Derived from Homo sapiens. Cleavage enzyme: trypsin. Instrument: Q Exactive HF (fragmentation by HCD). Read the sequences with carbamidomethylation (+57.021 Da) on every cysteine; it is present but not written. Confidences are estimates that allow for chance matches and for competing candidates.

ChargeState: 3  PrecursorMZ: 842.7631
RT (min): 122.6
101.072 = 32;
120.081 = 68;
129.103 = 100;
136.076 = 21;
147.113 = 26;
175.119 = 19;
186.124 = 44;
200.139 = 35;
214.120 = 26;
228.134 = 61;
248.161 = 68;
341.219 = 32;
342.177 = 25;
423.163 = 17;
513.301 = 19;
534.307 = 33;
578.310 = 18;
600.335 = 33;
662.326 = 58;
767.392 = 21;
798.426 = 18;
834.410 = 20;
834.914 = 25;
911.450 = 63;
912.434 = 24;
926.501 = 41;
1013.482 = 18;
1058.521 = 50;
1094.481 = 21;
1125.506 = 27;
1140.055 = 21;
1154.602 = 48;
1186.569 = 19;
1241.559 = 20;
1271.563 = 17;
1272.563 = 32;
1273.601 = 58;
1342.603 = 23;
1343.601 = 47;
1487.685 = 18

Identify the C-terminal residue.
Lysine, symbol K.

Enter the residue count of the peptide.
23 residues in total.

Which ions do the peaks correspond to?
147.11: y1
248.16: y2
767.39: y6
911.45: y8
1058.52: y9
1186.57: y10
1273.60: y11
1487.69: y13
513.30: b5
600.34: b6
798.43: b8
926.50: b9
1154.60: b11
1140.06: b21^2
129.10: y1-H2O
101.07: Q immonium
120.08: F immonium

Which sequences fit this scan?
  KLGDVSPTQIDVSQFGSFKEDTK (0.99)

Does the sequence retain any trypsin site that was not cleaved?
It contains 2, located after K1 and K19.

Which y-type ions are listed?
y1, y2, y6, y8, y9, y10, y11 and y13.

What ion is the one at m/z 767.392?
mz=767.392; ion=y6; description=the last 6 residues (FKEDTK), charge 1+

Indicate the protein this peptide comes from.
Microtubule-associated protein 1B (MAP1B, P46821), residues 1496 to 1518.